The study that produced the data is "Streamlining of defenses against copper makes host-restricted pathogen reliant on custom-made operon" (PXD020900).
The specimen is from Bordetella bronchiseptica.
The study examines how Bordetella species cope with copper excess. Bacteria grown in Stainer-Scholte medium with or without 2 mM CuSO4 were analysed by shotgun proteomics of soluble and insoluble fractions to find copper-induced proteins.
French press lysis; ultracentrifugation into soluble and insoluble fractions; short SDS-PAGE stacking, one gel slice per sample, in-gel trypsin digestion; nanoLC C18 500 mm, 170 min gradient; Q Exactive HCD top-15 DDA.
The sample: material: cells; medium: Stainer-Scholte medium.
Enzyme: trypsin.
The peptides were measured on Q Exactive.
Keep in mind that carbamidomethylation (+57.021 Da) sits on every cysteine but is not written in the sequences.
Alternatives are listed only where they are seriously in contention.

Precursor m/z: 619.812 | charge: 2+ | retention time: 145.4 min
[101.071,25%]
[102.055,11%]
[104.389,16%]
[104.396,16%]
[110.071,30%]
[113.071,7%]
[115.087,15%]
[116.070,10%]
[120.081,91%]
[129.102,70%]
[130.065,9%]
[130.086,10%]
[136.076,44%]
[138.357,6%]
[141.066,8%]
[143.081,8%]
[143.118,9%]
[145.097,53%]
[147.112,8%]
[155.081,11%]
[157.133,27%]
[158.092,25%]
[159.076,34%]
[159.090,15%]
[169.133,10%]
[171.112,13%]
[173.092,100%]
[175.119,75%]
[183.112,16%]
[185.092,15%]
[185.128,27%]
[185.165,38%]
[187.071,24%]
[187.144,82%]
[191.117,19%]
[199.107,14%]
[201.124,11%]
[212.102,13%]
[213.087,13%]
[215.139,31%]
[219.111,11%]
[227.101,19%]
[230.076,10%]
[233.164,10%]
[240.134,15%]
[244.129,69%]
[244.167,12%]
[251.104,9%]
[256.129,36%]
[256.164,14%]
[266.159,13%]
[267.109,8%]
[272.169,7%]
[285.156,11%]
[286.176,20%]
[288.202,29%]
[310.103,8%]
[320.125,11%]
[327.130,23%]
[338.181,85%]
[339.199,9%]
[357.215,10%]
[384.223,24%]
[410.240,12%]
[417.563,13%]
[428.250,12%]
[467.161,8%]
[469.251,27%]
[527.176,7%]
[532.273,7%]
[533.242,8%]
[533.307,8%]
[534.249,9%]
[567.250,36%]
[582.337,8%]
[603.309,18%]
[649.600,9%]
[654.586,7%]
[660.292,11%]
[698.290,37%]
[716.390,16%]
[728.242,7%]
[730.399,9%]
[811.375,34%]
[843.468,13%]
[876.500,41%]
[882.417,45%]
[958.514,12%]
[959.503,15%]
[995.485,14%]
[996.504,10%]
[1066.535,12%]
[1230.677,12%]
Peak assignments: b2 (173.092), y2 (338.181), y1 (175.119), b3 (244.129), a2 (145.097), y8 (882.417), imm(Y) (136.076), y6 (698.290), y5 (567.250), y7 (811.375), y1-NH3 (158.092), y9 (995.485), int(AAL) (256.164), b5 (428.250), y10 (1066.535), b5-H2O (410.240), b2-H2O (155.081), b4 (357.215), int(GGD) (230.076), b4-H2O (339.199)
Sequence: TAALALMGGDYR
Probability: 99%
Modifications: none; Explained intensity: 35%; Neutral mass: 1237.609 Da; Residues the ladder does not order: T1-A2, G8-D10